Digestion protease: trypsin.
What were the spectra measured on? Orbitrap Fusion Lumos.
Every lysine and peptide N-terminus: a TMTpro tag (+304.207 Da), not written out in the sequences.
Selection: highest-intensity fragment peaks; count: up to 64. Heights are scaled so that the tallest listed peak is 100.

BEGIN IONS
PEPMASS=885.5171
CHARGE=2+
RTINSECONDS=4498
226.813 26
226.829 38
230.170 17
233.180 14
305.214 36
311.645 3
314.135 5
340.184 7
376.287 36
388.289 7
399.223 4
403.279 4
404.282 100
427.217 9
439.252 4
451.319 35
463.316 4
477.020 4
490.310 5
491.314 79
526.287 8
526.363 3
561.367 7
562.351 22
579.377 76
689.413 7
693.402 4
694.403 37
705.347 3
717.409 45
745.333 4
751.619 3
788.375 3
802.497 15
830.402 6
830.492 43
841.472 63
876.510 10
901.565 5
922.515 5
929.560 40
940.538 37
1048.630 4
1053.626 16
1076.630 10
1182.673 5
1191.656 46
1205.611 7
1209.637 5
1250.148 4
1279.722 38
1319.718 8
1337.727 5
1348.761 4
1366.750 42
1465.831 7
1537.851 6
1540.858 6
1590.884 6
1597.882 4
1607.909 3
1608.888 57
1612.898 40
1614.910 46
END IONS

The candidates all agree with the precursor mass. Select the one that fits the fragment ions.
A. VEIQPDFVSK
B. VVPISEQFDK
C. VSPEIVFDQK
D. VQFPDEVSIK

C

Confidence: very high
What each peak is: 305.214 is cleaved tag, 314.135 is int SPE, 340.184 is int PEI, 376.287 is a1, 404.282 is b1, 427.217 is int SPEI, 439.252 is int PEIV, 451.319 is y1, 463.316 is a2, 491.314 is b2, 561.367 is y2-18, 562.351 is y2-17, 579.377 is y2, 689.413 is a4, 694.403 is y3, 717.409 is b4, 802.497 is a5, 830.492 is b5, 841.472 is y4, 876.510 is precursor-18(2+), 901.565 is a6, 929.560 is b6, 940.538 is y5, 1048.630 is a7, 1053.626 is y6, 1076.630 is b7, 1182.673 is y7, 1191.656 is b8, 1279.722 is y8, 1319.718 is b9, 1366.750 is y9